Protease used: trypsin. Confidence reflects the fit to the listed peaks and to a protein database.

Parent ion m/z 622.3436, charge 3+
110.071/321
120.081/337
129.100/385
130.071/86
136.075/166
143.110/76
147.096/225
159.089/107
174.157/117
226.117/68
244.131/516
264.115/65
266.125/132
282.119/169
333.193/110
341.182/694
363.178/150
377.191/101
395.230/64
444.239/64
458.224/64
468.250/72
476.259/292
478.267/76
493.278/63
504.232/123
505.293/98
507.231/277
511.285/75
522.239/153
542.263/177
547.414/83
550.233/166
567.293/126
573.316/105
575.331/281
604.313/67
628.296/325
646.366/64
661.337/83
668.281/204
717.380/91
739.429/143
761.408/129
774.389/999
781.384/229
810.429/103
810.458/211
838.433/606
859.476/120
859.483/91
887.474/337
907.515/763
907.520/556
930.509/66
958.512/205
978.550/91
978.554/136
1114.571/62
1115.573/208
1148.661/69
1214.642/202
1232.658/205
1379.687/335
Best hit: SGHPGAPLGLAPAAHVVWK
Reliability: 0.99
Modifications: none
Calculated monoisotopic mass: 1864.0108 Da
Backbone bonds with an ion: 9 of 18
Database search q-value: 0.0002
Measured neutral mass: 1864.009 Da
Specificity: one end was not made by the enzyme
Ion assignments:
Imm-H	110.071
Imm-W	159.089
int PGA	226.117
b3	282.119
y2	333.193
int HPGA	363.178
int PAAH	377.191
b10^2	444.239
int PAAHV	476.259
int PGAPLG	493.278
b6	507.231
int PAAHVV	575.331
y6	739.429
b9	774.389
y7	810.458
a10	859.476
b10	887.474
y8	907.515
b11	958.512
y9	978.550
y11	1148.661